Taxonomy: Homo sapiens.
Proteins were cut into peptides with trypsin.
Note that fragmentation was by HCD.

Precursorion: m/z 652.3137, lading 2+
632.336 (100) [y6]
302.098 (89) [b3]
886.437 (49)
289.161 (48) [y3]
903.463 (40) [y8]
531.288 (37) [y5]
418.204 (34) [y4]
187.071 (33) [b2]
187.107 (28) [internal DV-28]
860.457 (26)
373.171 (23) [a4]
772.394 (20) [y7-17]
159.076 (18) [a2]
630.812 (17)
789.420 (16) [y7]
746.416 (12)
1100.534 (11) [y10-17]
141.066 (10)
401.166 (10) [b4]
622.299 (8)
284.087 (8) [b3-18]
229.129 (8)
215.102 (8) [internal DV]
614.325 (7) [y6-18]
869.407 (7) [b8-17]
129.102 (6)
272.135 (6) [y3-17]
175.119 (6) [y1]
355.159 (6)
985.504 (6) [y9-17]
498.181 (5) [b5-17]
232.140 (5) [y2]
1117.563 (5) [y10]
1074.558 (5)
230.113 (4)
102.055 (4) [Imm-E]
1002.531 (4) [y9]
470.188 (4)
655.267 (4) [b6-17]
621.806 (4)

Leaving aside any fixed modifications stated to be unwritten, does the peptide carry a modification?
Yes, specifically citrullination on R6.

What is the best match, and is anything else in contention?
GEDVNR(+0.98)TLEGGR
Assignment confidence: 0.99

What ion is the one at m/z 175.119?
The peak at m/z 175.119 comes from y1, that is, the last residue (R), charge 1+.

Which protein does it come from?
Myotrophin (MTPN, P58546), residues 25 to 36.

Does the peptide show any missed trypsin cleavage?
None present.

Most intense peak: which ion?
The peak at m/z 632.336 comes from y6, that is, the last 6 residues (TLEGGR), charge 1+.